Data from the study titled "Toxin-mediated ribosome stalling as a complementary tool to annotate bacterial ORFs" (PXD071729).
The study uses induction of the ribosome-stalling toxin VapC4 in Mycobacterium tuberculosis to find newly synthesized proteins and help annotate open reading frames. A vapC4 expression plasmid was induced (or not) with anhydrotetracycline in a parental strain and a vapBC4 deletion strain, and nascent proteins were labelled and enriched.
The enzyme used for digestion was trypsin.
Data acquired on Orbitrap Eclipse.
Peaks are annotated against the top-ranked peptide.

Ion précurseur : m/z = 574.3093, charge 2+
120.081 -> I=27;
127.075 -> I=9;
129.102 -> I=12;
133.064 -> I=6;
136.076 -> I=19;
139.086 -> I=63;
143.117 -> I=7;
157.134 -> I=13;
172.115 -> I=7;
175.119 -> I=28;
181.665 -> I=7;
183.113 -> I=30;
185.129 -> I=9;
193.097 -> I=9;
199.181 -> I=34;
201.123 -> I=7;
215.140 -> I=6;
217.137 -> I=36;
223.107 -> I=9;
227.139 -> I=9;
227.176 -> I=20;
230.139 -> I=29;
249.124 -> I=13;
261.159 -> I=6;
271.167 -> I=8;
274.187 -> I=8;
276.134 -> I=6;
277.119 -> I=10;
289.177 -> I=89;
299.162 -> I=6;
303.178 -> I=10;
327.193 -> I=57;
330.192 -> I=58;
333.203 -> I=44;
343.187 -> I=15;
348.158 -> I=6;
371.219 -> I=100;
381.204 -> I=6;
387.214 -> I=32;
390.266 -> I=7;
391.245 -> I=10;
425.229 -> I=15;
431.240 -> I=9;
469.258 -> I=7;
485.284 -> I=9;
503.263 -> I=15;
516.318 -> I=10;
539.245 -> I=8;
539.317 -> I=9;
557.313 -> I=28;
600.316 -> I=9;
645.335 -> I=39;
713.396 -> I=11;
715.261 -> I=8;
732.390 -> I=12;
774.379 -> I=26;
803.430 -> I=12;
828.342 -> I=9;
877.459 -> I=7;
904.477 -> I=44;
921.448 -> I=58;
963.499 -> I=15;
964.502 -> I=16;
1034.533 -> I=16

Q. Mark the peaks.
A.
mz,ion
120.081,imm(F)
175.119,y1
199.181,a2
227.176,b2
303.178,y3
348.158,int FEA
485.284,b4-18
503.263,y5
645.335,y7
774.379,y8
921.448,y9
1034.533,y10

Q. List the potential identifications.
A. ILFEAAAEAGR
Posterior probability: 99%

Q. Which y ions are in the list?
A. y1, y3, y5, y7, y8, y9 and y10.

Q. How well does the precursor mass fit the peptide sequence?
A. Theoretical m/z 574.3089; mass error +0.6 ppm.

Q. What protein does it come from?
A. Uncharacterized protein (Rv1778c, O33181), residues 79 to 89.

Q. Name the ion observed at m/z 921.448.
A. m/z 921.448 corresponds to y9, i.e. the last 9 residues (FEAAAEAGR), charge 1+.